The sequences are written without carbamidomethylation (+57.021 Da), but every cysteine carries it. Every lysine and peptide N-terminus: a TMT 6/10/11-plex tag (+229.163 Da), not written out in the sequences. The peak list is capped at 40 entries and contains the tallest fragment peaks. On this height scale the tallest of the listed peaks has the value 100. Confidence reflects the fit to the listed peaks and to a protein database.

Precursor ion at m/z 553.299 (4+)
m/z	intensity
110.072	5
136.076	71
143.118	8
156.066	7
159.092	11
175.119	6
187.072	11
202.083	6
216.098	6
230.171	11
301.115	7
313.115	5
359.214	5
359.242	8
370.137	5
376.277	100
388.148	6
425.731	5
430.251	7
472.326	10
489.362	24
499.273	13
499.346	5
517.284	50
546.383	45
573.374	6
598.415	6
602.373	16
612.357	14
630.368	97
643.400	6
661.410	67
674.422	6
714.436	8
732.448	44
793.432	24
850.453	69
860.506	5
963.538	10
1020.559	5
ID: EASLYGLGENSQAN[+0.9840]GIK (high)
Molecular formula: C90[13C]8H158N22[15N]2O33
Theoretical neutral mass: 2209.1632 Da
Explained intensity: 88%
Cleavages seen: 14 of 16
Order not fixed by the main ion series: E9-S11
Assigned peaks: [(376.277, "y1"), (489.362, "y2"), (546.383, "y3"), (661.410, "y4"), (732.448, "y5"), (860.506, "y6"), (359.214, "b1"), (430.251, "b2"), (517.284, "b3"), (630.368, "b4"), (793.432, "b5"), (850.453, "b6"), (963.538, "b7"), (1020.559, "b8"), (643.400, "y4-H2O"), (499.273, "b3-H2O"), (612.357, "b4-H2O"), (602.373, "a4"), (187.072, "internal-GE"), (202.083, "internal-NS"), (216.098, "internal-SQ"), (301.115, "internal-GEN"), (388.148, "internal-GENS"), (136.076, "imm Y"), (230.171, "intact tag")]

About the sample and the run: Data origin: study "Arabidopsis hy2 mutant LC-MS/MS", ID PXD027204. The sample under study is from Arabidopsis thaliana. The sample: strain: Col-4; material: seedlings; genotype: wild type; medium: half-strength Murashige and Skoog, 1% sucrose, agar; fraction: 5. Proteins were proteolysed with trypsin. Precursors were fragmented using HCD; instrument: Orbitrap Fusion Lumos.